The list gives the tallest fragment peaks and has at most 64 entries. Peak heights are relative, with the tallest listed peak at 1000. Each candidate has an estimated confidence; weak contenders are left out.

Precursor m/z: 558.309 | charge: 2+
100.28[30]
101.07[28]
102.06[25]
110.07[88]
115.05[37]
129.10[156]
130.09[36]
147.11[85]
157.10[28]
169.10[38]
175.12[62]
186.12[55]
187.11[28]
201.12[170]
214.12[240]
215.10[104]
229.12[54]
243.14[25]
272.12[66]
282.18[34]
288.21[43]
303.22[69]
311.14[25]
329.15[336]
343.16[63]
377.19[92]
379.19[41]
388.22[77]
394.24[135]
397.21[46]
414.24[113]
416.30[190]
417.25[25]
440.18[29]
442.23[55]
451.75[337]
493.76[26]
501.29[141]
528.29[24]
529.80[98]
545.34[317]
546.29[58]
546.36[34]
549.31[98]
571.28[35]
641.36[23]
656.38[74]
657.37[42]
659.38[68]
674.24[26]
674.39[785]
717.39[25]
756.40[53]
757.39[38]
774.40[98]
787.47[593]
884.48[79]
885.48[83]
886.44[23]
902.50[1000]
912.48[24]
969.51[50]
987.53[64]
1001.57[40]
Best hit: GGVDLEELRK
Confidence: almost certain, 99%
Modified residues: none
Calculated mass: 1114.5982 Da
Matched intensity: 81%
Backbone bonds with an ion: 9 of 9
Protein's organism: Acididesulfobacillus acetoxydans
Peaks accounted for: 902.50: y7+ | 674.39: y5+ | 787.47: y6+ | 451.75: y7++ | 329.15: b4+ | 545.34: y4+ | 214.12: b3+ | 416.30: y3+ | 201.12: internal DL-CO | 129.10: y1-H2O+ | 501.29: y8++ | 394.24: y6++ | 414.24: a5+ | 215.10: internal VD | 529.80: y9++ | 549.31: precursor-H2O++ | 147.11: y1+ | 885.48: y7-NH3+ | 884.48: y7-H2O+ | 656.38: y5-H2O+ | 303.22: y2+ | 272.12: internal GVD | 442.23: b5+ | 186.12: a3+ | 229.12: internal DL | 969.51: b9+ | 1001.57: y8+ | 115.05: b2+ | 130.09: y1-NH3+ | 571.28: b6+ | 187.11: internal VD-CO | 157.10: internal GV | 243.14: internal LE | 102.06: imm(E) | 311.14: b4-H2O+

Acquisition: Origin (species): Acididesulfobacillus acetoxydans. Conditions of this sample: strain: DSM 29876; material: cells; medium: anoxic basal medium with glycerol and yeast extract; time: mid-exponential phase; treatment: nitrate as electron acceptor (20 mM nitrate). Digestion: trypsin. Data were collected with HCD fragmentation on Orbitrap Exploris 480.